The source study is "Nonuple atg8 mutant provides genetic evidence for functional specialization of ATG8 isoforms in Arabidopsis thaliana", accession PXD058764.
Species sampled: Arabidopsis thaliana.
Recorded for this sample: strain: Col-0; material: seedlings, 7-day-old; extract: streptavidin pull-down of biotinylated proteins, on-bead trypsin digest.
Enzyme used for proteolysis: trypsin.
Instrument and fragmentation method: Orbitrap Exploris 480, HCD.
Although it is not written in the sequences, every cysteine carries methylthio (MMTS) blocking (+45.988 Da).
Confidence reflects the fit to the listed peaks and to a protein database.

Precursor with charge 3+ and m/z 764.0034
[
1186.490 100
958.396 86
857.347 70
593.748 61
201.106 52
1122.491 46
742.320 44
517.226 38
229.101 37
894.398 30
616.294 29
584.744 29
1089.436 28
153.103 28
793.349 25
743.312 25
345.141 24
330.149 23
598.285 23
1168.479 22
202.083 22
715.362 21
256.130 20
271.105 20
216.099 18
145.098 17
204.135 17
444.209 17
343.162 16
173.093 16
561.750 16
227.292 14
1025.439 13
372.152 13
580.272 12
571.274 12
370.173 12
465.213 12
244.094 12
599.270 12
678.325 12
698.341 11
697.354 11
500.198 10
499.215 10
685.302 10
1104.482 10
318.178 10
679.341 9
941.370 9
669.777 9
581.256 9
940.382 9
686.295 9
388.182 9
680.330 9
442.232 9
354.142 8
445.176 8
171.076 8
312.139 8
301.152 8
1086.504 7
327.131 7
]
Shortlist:
- ATTNEVVSNSTPMTN(deam)GGYM(ox)NGK (98%)
Mods: deamidation on N15 and oxidation on M19
Theoretical neutral mass: 2288.9889 Da
Bond coverage: 14 of 21
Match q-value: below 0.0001
Measured neutral mass: 2288.988 Da
Residues the ladder does not order: A1-T2, T3-N4, S8-T11, G17-Y18, G21-K22
Identified fragments:
a2	145.098
b2	173.093
int(PM-28)	201.106
int(SN)	202.083
y2	204.135
int(TN)	216.099
int(PM)	229.101
int(NE)	244.094
b3-18	256.130
y3-17	301.152
int(TPM-18)	312.139
y3	318.178
int(TNE-18)	327.131
int(TPM)	330.149
int(NEV)	343.162
int(TNE)	345.141
b4-18	370.173
b4	388.182
int(NEVV)	442.232
int(TNEV)	444.209
int(PMTN(deam))	445.176
y4	465.213
b5-18	499.215
b5-17	500.198
b5	517.226
y11-64(2+)	561.750
y11-18(2+)	584.744
y11(2+)	593.748
b6-18	598.285
b6-17	599.270
b6	616.294
y7-64	678.325
y6	685.302
b7-18	697.354
b7-17	698.341
b7	715.362
y7	742.320
y8-64	793.349
y8	857.347
y9-64	894.398
y9-18	940.382
y9-17	941.370
y9	958.396
y10-64	1025.439
b11-18	1086.504
y10	1089.436
y11-64	1122.491
y11-18	1168.479
y11	1186.490